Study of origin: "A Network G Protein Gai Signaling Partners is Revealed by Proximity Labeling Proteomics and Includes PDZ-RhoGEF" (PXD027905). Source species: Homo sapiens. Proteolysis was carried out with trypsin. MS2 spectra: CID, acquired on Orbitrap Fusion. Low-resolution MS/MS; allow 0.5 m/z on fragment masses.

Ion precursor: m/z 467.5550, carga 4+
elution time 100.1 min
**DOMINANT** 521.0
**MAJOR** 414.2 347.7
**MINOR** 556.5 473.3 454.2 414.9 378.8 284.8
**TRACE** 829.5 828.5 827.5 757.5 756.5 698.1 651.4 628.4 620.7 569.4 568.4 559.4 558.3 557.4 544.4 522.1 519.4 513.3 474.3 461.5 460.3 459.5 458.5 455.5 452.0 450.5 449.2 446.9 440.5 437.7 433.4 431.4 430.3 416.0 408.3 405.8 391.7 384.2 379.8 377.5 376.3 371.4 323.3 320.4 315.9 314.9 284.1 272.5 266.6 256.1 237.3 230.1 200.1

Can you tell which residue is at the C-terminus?
Lysine, symbol K.

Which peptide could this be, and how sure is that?
(+229.16)-DLVAQAPLK(+229.16)PK(+229.16)
Conf.: almost certain, 99%

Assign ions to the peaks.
[(314.9, "b4 2+"), (347.7, "y5 3+"), (376.3, "y1"), (378.8, "b5 2+"), (414.2, "b6 2+ or y7 3+"), (473.3, "y2"), (474.3, "y2 iso1"), (521.0, "y5 2+"), (556.5, "y6 2+"), (620.7, "y7 2+"), (628.4, "b4"), (756.5, "b5"), (757.5, "b5 iso1"), (827.5, "b6"), (828.5, "b6 iso1")]

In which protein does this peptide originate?
Metastasis-associated protein MTA2 (MTA2, O94776), residues 523 to 533.

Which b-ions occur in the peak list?
b4, b5 and b6.

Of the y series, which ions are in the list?
y1, y2, y5, y6 and y7.

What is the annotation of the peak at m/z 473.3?
You are looking at y2 at m/z 473.3, which corresponds to the last 2 residues (PK), charge 1+.